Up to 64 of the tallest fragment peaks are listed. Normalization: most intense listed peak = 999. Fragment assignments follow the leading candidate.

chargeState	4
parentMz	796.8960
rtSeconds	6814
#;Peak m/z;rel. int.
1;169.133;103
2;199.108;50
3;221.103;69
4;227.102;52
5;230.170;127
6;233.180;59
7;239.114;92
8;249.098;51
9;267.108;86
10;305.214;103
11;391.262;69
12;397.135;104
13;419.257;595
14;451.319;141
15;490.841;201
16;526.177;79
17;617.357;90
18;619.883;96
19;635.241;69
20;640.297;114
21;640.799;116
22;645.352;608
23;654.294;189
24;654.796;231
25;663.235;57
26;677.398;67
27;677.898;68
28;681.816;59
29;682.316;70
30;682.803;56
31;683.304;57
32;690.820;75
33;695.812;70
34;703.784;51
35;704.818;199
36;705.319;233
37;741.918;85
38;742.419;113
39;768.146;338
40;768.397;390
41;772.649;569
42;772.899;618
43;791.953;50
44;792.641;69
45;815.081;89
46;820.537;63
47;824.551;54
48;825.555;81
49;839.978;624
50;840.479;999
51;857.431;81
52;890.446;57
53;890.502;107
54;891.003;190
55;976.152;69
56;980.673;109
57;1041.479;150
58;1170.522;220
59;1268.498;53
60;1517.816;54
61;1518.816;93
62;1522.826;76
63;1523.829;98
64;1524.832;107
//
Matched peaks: 451.319 (y(1)), 980.673 (y(3)), 490.841 (y(3)^2+), 619.883 (y(5)^2+), 677.398 (y(6)^2+), 741.918 (y(7)^2+), 839.978 (y(9)^2+), 890.502 (y(10)^2+), 419.257 (b(1)), 645.352 (b(3)), 857.431 (b(5)), 1268.498 (b(8)), 1041.479 (b(7)-98), 1170.522 (b(8)-98), 654.294 (b(9)-98^2+), 704.818 (b(10)-98^2+), 391.262 (a(1)), 617.357 (a(3)), 792.641 (prec-17^4+), 305.214 (tag ion), 654.796 (b(9)-98^2+ M+1), 677.898 (y(6)^2+ M+1), 705.319 (b(10)-98^2+ M+1), 742.419 (y(7)^2+ M+1), 840.479 (y(9)^2+ M+1), 891.003 (y(10)^2+ M+1)
Proposed peptide: (tmtpro)-NPEPDS(ph)DEHTPVEDEEPK(tmtpro)K(tmtpro), 99%
Chemical formula: C115[13C]21H214N27[15N]6O51P; Theoretical neutral mass: 3183.5431 Da; Matched intensity: 56%; Cleavages seen: 11 of 18; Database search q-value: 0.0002; From protein: NF-kappa-B-activating protein (NKAP, Q8N5F7); Residues: 152-170; Protein's organism: Homo sapiens; Observed mass: 3183.555 Da

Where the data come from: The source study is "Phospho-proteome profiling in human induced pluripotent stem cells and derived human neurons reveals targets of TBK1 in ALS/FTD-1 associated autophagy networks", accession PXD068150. Taxonomy: Homo sapiens. Sample details: method: TMTpro 18-plex, Orbitrap HCD MS2. Digestion: trypsin. Fragmentation used: HCD.